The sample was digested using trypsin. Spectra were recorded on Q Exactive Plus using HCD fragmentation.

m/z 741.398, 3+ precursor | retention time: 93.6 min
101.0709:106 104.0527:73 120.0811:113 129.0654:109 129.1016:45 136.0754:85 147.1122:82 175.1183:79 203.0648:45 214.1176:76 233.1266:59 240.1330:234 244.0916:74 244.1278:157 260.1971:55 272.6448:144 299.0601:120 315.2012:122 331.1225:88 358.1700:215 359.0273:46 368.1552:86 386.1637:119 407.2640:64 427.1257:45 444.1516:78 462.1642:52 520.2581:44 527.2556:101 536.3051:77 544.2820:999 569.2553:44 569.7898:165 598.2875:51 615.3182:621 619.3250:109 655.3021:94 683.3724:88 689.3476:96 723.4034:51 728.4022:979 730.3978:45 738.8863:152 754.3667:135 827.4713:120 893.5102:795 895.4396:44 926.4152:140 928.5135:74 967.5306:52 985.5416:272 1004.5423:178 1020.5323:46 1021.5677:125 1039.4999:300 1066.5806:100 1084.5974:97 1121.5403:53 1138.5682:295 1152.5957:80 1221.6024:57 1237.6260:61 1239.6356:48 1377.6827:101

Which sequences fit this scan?
SGVNPAEVGDIVVGTVLAPGSQR
Confidence: 99%

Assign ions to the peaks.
[(544.2820, "y5"), (728.4022, "y7"), (615.3182, "y6"), (1039.4999, "b11"), (1138.5682, "b12"), (985.5416, "y10"), (358.1700, "b4"), (244.1278, "b3"), (272.6448, "y5^2+"), (926.4152, "b10"), (754.3667, "b8"), (827.4713, "y8"), (101.0709, "immonium Q"), (527.2556, "y5-NH3"), (1377.6827, "b15-H2O"), (1084.5974, "y11"), (655.3021, "b7"), (175.1183, "y1"), (214.1176, "VN internal"), (928.5135, "y9"), (1237.6260, "b13"), (1121.5403, "b12-NH3"), (967.5306, "y10-H2O"), (598.2875, "y6-NH3"), (569.2553, "PAEVGD internal")]
Probable second peptide in the scan: GADSMQPLFEFLK [z=2] - b2 129.0654, y1 147.1122, b3 244.0916, y2 260.1971, b4 331.1225, y3 407.2640, b5 462.1642, y4 536.3051, y5 683.3724, y7 893.5102, y8 1021.5677, y10 1239.6356